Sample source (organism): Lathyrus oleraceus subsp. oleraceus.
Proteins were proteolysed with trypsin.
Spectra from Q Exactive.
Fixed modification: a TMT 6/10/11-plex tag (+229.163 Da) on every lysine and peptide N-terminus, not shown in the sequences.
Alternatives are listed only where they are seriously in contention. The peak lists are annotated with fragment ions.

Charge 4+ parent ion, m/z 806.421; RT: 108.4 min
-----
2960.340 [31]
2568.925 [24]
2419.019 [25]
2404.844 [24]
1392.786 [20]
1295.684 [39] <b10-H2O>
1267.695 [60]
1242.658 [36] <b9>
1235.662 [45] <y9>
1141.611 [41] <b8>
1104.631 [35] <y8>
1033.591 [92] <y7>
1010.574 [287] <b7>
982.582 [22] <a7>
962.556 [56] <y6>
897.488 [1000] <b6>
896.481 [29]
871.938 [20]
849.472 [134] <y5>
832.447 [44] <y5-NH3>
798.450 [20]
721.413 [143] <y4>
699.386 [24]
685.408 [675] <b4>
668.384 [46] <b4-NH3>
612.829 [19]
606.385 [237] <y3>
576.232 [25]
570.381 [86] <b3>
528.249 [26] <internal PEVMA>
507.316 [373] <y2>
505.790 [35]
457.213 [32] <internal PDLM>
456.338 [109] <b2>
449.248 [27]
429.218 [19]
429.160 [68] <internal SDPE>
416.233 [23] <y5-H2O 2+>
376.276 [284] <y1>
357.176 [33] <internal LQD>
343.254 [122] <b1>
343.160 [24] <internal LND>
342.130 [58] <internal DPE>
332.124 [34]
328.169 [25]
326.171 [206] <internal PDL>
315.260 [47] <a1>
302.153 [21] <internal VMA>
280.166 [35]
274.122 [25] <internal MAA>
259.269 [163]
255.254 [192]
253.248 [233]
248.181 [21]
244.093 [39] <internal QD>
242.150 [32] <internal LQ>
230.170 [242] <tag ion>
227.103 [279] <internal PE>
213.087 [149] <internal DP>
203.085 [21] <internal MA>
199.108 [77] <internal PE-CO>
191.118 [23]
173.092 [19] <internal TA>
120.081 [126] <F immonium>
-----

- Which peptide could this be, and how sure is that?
  ILNDPDLMTAFSDPEVMAALQDVMK
Posterior probability: 99%

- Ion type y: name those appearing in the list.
  y1, y2, y3, y4, y5, y6, y7, y8 and y9.

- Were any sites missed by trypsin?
  None present.

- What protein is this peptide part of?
  STI1 domain-containing protein (KIW84_042089, A0A9D4XES0, Pisum sativum), residues 388 to 412.

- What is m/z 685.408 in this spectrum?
  m/z: 685.408 | Ion: b4 | Description: the first 4 residues (ILND), charge 1+